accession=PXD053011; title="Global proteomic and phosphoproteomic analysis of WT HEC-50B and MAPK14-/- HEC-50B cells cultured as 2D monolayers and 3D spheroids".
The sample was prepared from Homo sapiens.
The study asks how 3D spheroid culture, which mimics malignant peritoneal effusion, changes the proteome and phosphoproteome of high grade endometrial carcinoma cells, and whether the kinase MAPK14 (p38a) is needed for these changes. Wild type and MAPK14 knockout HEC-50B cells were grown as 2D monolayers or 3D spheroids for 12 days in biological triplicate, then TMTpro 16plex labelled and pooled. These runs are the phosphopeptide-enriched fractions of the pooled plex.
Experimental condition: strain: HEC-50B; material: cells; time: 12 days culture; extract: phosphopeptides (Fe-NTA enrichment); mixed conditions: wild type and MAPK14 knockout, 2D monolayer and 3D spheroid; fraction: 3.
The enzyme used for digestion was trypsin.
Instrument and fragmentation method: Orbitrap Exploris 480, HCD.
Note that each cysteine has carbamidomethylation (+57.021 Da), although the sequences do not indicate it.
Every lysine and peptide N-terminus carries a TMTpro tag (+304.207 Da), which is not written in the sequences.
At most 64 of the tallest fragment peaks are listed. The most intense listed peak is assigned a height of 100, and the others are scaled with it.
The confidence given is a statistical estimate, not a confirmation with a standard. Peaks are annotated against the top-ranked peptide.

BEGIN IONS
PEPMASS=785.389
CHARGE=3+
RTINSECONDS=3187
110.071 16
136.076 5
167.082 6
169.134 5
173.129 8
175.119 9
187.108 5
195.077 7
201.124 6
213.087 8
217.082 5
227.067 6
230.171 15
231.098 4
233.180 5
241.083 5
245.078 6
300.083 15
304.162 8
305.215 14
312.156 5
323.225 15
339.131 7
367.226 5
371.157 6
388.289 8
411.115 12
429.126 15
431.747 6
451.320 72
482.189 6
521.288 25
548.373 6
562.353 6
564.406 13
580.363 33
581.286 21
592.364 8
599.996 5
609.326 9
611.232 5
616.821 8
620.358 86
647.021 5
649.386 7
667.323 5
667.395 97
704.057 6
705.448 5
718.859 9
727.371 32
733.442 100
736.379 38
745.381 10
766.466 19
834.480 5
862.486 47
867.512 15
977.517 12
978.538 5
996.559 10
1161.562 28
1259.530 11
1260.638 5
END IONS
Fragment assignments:
451.320 y1
580.363 y2
667.395 y3
766.466 y4
867.512 y5
996.559 y6
521.288 b2
620.358 b3
733.442 b4
862.486 b5
977.517 b6
1259.530 b8
562.353 y2-H2O
649.386 y3-H2O
978.538 y6-H2O
1161.562 b8-H3PO4
1260.638 b9-H3PO4
592.364 a3
705.448 a4
173.129 TV-CO internal
187.108 VS internal
201.124 TV internal
213.087 ET-H2O internal
217.082 SE internal
227.067 ED-H2O internal
231.098 ET internal
245.078 ED internal
305.215 tag ion
Possible identities:
1. SEVIEDS(ph)DVETVSEK (very high, 99%)
Mods: phosphorylation on S7 | Elemental formula: C84[13C]14H163N18[15N]4O41P | Monoisotopic mass: 2353.1435 Da | Intensity explained: 65% | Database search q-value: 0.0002 | Organism: Homo sapiens | Precursor neutral mass: 2353.145 Da | Order not shown by the fragments: S1-E2, S7-D8